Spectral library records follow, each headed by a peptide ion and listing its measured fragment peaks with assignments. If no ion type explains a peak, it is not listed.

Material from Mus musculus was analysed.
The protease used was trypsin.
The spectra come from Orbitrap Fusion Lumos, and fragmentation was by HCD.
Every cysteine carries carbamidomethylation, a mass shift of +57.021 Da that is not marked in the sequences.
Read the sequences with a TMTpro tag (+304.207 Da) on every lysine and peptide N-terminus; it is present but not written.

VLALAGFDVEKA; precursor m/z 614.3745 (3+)
120.081 [100] immonium F
305.215 [36] tag ion
320.124 [11] internal GFD
376.288 [7] a1
391.162 [8] internal AGFD
404.283 [23] b1
517.367 [18] b2
522.358 [80] y2
588.405 [73] b3
633.389 [23] y3-H2O
651.401 [31] y3
701.489 [48] b4
750.470 [9] y4
772.528 [18] b5
829.549 [29] b6
865.497 [8] y5
1091.644 [8] b8
1092.649 [8] b8 13C
ID confidence: very high